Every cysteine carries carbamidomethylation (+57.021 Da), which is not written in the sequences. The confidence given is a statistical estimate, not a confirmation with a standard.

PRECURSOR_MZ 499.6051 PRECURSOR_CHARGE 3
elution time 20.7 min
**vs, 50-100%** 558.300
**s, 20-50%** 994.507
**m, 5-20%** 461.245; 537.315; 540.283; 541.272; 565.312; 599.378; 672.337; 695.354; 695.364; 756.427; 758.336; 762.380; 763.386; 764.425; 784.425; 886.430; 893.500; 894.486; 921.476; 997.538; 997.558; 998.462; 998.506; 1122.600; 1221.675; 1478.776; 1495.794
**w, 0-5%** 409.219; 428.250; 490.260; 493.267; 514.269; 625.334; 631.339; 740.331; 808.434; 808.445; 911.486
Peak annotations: y4 461.245 | y5 +P 558.300 | y6 +H 695.354 | y7 +L 808.445 | y9 +GE 994.507 | y10 +K 1122.600 | y11 +V 1221.675 | y5-H2O 540.283 | y5-NH3 541.272 | b6-NH3 672.337 | b7-H2O 784.425 | internal KGEL 428.250
Putative peptide: QFVKGELHPTNAR
Posterior probability: 99%
Monoisotopic mass: 1495.7896 Da
Matched intensity: 52%
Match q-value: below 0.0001
Measured neutral mass: 1495.793 Da

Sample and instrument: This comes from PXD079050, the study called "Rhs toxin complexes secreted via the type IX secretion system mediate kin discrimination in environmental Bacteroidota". Organism of origin: Chryseobacterium nematophagum. The protein sample was treated with trypsin for digestion. Measured on timsTOF HT.